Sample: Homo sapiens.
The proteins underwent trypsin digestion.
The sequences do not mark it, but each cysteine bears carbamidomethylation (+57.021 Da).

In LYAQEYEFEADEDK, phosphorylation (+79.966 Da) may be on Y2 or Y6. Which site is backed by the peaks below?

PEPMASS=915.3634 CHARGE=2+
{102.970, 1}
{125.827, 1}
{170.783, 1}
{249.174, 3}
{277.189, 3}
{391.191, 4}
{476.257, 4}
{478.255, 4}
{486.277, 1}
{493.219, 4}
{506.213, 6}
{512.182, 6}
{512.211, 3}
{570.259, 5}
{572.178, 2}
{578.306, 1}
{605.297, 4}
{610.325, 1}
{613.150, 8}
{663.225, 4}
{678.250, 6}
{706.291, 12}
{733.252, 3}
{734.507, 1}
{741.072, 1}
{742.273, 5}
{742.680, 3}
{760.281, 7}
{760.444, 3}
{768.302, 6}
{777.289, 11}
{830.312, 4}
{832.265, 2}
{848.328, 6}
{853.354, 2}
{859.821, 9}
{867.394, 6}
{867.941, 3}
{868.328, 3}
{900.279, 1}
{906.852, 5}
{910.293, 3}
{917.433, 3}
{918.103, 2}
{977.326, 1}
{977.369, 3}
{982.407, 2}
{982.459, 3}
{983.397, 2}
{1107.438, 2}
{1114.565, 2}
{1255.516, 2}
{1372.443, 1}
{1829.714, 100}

The peptide is LYAQEY(ph)EFEADEDK, with the modification on Y6. Placement on Y6 fits b4 at 476.257, b5 at 605.297 and y12^2 at 777.289; placement on Y2 does not.

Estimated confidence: 99%
What each peak is:
1829.714 prec
706.291 y6
777.289 y12^2
506.213 y4
848.328 b6
906.852 prec-NH3^2
605.297 b5
391.191 y3
830.312 b6-H2O
476.257 b4
977.369 b7
733.252 y11-NH3^2
982.407 y8
853.354 y7
572.178 internal AQEY(ph)